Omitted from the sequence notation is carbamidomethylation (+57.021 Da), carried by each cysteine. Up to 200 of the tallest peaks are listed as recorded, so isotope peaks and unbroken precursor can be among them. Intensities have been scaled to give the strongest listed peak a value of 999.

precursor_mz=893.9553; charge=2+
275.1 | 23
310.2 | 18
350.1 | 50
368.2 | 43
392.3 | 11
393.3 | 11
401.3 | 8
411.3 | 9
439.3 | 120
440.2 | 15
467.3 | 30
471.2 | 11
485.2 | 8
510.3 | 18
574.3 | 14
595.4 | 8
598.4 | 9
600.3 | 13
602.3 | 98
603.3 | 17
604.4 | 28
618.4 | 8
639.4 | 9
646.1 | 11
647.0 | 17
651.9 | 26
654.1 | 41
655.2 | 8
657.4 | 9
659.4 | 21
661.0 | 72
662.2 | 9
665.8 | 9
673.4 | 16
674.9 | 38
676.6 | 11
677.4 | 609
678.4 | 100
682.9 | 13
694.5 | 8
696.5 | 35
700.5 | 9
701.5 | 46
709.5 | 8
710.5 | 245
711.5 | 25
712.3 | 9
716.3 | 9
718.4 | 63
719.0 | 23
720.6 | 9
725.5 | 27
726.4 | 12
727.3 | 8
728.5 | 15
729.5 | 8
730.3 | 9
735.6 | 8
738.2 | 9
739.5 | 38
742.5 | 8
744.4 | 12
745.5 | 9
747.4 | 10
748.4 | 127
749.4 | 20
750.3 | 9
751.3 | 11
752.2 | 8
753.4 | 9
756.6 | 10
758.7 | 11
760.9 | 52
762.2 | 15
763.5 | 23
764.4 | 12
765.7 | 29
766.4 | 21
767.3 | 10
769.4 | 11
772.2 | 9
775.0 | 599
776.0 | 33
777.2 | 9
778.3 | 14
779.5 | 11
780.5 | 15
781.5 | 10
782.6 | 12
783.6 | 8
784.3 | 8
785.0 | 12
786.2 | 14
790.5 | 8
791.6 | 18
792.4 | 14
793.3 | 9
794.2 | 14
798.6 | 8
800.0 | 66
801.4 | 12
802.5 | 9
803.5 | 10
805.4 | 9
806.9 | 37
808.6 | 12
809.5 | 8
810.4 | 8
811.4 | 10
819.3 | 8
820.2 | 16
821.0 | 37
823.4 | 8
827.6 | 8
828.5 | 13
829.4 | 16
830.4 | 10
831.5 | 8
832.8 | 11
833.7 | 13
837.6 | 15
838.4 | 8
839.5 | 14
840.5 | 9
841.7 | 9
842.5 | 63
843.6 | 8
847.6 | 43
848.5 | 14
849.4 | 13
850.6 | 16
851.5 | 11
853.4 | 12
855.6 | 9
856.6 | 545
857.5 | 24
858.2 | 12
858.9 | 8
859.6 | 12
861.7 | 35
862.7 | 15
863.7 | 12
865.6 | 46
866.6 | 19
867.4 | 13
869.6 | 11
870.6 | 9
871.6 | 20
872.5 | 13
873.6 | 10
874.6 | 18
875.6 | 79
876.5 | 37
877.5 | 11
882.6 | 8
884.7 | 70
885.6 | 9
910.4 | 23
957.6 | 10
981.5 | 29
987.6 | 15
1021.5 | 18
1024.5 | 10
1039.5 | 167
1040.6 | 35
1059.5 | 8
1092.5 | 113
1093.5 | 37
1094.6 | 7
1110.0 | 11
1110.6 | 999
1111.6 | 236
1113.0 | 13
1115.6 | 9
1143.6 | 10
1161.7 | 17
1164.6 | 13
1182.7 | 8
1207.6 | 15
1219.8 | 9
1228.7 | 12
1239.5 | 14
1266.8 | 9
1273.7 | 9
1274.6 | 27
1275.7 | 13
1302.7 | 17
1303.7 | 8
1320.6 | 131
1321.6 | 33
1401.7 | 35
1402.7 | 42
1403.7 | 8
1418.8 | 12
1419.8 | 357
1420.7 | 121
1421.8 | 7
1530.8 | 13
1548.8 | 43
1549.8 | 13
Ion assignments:
* 1110.6 = b10+
* 677.4 = y6+
* 775.0 = b14++
* 856.6 = b15++
* 1419.8 = b13+
* 710.5 = b13++
* 1111.6 = b10+ M+1
* 1039.5 = b9+
* 1320.6 = b12+
* 748.4 = y7+
* 1420.7 = b13+ M+1
* 1092.5 = b10-H2O+
* 678.4 = y6+ M+1
* 350.1 = y3-H2O+
* 1548.8 = b14+
* 368.2 = y3+
* 1040.6 = b9+ M+1
* 1401.7 = b13-H2O+
* 1321.6 = b12+ M+1
* 467.3 = y4+
* 1274.6 = y11+
* 763.5 = b7+
* 659.4 = y6-H2O+
* 749.4 = y7+ M+1
* 1549.8 = b14+ M+1
* 1275.7 = y11+ M+1
* 764.4 = b7+ M+1
First choice: EAAIQLHEFAPLVEYG
Probability: 0.99
Monoisotopic mass: 1785.8938 Da; Precursor mass error: +1.3 ppm; Matched intensity: 61%; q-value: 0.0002; Observed mass: 1785.896 Da

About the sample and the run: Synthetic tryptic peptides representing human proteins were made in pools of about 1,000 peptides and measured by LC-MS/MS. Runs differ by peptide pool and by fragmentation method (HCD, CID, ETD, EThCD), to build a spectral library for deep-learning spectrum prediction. Sample details: run type: standard; material: synthetic tryptic peptide pool. Peptides were fragmented with CID and the spectra were recorded on Orbitrap Fusion ETD. Fragments were measured at unit resolution, so match them within 0.5 m/z. The peptides are synthetic standards.